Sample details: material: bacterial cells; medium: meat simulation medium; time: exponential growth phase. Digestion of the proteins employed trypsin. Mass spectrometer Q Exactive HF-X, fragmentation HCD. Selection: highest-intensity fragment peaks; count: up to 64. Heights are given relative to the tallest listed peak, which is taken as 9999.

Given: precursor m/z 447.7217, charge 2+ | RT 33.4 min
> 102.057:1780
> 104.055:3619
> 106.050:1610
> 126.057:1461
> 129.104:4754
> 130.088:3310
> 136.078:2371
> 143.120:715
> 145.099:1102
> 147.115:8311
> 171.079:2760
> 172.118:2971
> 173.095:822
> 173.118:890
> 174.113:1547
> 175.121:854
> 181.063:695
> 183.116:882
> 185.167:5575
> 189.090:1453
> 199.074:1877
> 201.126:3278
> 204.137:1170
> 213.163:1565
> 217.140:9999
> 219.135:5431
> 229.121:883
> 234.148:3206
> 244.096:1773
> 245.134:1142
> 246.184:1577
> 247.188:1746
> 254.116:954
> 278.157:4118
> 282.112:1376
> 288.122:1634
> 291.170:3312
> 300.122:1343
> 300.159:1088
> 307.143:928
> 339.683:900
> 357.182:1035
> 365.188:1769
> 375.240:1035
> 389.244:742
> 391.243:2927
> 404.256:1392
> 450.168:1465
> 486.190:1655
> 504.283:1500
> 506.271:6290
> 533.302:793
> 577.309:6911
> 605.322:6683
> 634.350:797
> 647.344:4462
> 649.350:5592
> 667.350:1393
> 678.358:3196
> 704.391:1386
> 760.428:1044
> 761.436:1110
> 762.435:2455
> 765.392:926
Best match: ESTADLMK (firm)
Calculated monoisotopic mass: 893.4164 Da
Bond coverage: 7 of 7
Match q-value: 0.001
Neutral mass: 893.429 Da
Residues whose order the peaks leave open: none
Fragment matches:
102.057 → a1
104.055 → Imm-M
129.104 → y1-H2O
130.088 → y1-NH3
147.115 → y1
189.090 → a2
199.074 → b2-H2O
278.157 → y2
288.122 → int. TAD
300.122 → b3-H2O
300.159 → int. ADL
339.683 → y6²⁺
391.243 → y3
486.190 → b5-H2O
506.271 → y4
577.309 → y5
678.358 → y6
765.392 → y7
Likely interfering peptide: MINELSGK (2+, m/z 446.24): y2 204.137, b2 245.134, y3 291.170, y4 404.256, y5 533.302, y6 647.344, y7 760.428